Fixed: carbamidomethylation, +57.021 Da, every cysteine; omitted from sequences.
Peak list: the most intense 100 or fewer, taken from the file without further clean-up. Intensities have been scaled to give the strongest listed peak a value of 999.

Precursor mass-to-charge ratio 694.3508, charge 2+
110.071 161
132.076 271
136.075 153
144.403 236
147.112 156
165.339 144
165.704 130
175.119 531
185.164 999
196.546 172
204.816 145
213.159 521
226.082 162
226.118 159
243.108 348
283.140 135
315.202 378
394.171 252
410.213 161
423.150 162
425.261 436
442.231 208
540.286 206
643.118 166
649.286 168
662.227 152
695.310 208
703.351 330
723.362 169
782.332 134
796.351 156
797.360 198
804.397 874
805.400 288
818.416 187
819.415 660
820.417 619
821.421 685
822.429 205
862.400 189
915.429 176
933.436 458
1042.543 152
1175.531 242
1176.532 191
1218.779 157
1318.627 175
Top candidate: VINQETYDHIR
Reliability: 0.99
Chemical formula: C60H94N18O20; Theoretical neutral mass: 1386.6892 Da; Bond coverage: 7 of 10; Protein: PYD and CARD domain containing (LOC115567534, A0A671Y314); Position in protein: 143-153; Observed mass: 1386.687 Da; Order not shown by the fragments: V1-I2, N3-Q4, H9-I10
Fragment matches: 175.12 -> y1, 425.26 -> y3, 540.29 -> y4, 703.35 -> y5, 804.40 -> y6, 933.44 -> y7, 1175.53 -> y9, 213.16 -> b2, 915.43 -> y7-H2O, 185.16 -> a2, 243.11 -> internal-NQ, 110.07 -> imm. H, 136.08 -> imm. Y, 805.40 -> y6 M+1, 1176.53 -> y9 M+1

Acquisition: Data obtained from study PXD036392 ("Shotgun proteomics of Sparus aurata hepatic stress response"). The sample is from Sparus aurata. Conditions of this sample: material: liver; trial: hypoxia; time: 48 h. Proteins were subjected to digestion with trypsin. Instrument | Q Exactive.